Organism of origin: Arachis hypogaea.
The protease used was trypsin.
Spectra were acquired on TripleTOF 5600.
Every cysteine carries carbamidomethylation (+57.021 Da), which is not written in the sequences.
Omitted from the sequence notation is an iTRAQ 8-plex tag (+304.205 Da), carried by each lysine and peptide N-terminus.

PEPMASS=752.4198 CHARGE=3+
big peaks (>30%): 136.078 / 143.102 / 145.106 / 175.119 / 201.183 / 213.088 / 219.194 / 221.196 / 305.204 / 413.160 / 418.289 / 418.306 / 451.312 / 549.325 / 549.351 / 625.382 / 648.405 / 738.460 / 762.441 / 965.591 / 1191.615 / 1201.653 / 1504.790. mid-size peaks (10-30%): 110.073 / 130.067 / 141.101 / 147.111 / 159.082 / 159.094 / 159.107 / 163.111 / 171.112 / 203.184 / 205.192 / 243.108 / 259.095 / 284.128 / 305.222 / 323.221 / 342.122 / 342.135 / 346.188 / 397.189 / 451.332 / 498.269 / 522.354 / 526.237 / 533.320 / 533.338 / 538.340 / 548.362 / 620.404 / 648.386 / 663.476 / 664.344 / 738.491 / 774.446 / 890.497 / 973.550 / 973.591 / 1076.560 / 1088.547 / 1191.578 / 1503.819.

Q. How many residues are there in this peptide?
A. Length: 16 residues.

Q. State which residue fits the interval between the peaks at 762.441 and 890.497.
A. With a residue mass of 128.059, glutamine (Q) matches the gap of 128.056.

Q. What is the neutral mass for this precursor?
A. Evaluating 3 × (m/z − 1.00728) gives 2254.238 Da.

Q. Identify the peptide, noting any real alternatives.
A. IMVNQADDVGGIISSK [confident, 99%]

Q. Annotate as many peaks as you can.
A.
418.289 → b1
451.312 → y1
538.340 → y2
549.325 → b2
620.404 → a3
625.382 → y3
648.405 → b3
738.460 → y4
762.441 → b4
890.497 → b5
965.591 → y7
1076.560 → b7
1191.615 → b8

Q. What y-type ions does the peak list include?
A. y1, y2, y3, y4 and y7.

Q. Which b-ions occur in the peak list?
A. b1, b2, b3, b4, b5, b7 and b8.